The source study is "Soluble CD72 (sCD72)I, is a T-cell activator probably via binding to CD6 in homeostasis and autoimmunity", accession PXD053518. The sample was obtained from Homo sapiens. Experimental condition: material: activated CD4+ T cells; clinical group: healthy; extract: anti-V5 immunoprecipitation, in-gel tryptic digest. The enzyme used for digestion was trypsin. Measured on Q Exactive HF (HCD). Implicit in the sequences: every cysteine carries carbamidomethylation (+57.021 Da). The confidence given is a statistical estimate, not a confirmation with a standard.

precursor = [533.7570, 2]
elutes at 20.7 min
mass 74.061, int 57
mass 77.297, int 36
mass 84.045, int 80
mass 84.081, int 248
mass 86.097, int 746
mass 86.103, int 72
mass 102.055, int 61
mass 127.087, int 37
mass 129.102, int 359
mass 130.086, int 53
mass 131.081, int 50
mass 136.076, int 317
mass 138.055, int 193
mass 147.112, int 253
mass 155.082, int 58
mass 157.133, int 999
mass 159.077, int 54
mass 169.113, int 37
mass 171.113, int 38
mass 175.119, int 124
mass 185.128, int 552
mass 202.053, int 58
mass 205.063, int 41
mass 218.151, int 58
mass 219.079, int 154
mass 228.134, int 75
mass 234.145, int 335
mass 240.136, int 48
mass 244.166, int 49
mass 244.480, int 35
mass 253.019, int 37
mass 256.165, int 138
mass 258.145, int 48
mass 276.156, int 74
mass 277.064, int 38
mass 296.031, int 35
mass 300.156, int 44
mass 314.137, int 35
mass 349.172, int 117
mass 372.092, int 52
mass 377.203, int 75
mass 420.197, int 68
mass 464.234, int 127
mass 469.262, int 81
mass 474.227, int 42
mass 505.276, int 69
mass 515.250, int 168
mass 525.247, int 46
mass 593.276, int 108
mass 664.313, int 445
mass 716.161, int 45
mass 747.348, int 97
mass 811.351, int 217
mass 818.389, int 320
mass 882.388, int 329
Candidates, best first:
  ALAM[Oxidation]AESTEK: secure, 99%
Formula: C43H75N11O18S; Theoretical neutral mass: 1065.5012 Da; Error: -1.7 ppm; Protein match: E3 ubiquitin-protein ligase HUWE1 (HUWE1, Q7Z6Z7); Species: Homo sapiens; Order taken from the database: A1-L2
Matched peaks:
T immonium	74.061
E-H2O immonium	84.045
K-NH3 immonium	84.081
L/I immonium	86.097
E immonium	102.055
y1-H2O	129.102
y1-NH3	130.086
y1	147.112
a2	157.133
b2	185.128
int AM[Oxidation]	219.079
b3	256.165
y2-H2O	258.145
y2	276.156
y3	377.203
y4	464.234
precursor-NH3²⁺	525.247
y5	593.276
y6	664.313
y7-CH4SO	747.348
y7	811.351
y8-CH4SO	818.389
y8	882.388